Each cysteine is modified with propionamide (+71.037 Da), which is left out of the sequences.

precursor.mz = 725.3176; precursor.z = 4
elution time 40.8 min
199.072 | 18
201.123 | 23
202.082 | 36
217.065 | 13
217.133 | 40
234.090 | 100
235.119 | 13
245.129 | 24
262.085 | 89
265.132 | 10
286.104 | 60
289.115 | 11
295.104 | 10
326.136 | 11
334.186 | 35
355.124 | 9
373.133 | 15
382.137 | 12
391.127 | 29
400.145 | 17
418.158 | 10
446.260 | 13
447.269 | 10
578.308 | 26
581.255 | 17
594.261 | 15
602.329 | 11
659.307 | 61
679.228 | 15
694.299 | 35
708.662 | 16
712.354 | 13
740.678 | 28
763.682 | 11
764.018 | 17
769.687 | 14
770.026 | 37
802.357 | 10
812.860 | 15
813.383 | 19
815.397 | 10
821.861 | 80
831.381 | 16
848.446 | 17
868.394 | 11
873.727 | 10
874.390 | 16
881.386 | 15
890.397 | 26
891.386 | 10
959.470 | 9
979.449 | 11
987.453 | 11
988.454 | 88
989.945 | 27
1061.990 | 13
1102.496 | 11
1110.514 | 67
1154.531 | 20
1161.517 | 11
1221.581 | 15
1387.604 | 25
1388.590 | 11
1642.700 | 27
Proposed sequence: SCESNSPFPVHPGTPECCTHEGLEK
Match confidence: almost certain, 99%
Mods: only the fixed ones
Mass error: -0.2 ppm
Explained intensity: 68%
Bonds covered: 13 of 24
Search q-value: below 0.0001
Residues whose order the peaks leave open: S1-C2, S4-N5, P9-V10, P12-T14, P15-E16, C18-T19, H20-E21, G22-K25
Peak annotations:
199.072 | 18 = ?
201.123 | 23 = ?
202.082 | 36 = internal-SN
217.065 | 13 = ?
217.133 | 40 = internal-PF-CO
234.090 | 100 = a2
235.119 | 13 = internal-HP
245.129 | 24 = internal-PF
262.085 | 89 = b2
265.132 | 10 = ?
286.104 | 60 = ?
289.115 | 11 = internal-SNS
295.104 | 10 = ?
326.136 | 11 = ?
334.186 | 35 = internal-PVH
355.124 | 9 = ?
373.133 | 15 = ?
382.137 | 12 = ?
391.127 | 29 = b3
400.145 | 17 = ?
418.158 | 10 = internal-ESNS
446.260 | 13 = y4
447.269 | 10 = ?
578.308 | 26 = internal-PFPVH
581.255 | 17 = y9++
594.261 | 15 = ?
602.329 | 11 = ?
659.307 | 61 = y17+++
679.228 | 15 = b6
694.299 | 35 = y11++
708.662 | 16 = ?
712.354 | 13 = y6
740.678 | 28 = y19+++
763.682 | 11 = ?
764.018 | 17 = ?
769.687 | 14 = y20+++
770.026 | 37 = y20+++ isotope
802.357 | 10 = ?
812.860 | 15 = y14-H2O++
813.383 | 19 = ?
815.397 | 10 = ?
821.861 | 80 = y14++
831.381 | 16 = ?
848.446 | 17 = ?
868.394 | 11 = ?
873.727 | 10 = ?
874.390 | 16 = ?
881.386 | 15 = y15-H2O++
890.397 | 26 = y15++
891.386 | 10 = ?
959.470 | 9 = ?
979.449 | 11 = y17-H2O++
987.453 | 11 = y8
988.454 | 88 = y17++
989.945 | 27 = ?
1061.990 | 13 = y18++
1102.496 | 11 = ?
1110.514 | 67 = y19++
1154.531 | 20 = ?
1161.517 | 11 = y9
1221.581 | 15 = ?
1387.604 | 25 = y11
1388.590 | 11 = ?
1642.700 | 27 = y14

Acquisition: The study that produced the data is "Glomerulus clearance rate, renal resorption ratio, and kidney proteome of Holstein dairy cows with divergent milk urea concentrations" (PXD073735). Derived from Bos taurus. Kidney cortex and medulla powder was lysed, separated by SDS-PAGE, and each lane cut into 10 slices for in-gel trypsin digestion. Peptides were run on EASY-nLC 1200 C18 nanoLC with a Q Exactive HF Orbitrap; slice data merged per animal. Sample conditions: strain: German Holstein; material: kidney cortex and medulla; medium: total mixed ration, 15% crude protein. The protease used was trypsin. The mass spectrometer used for acquisition was Q Exactive HF.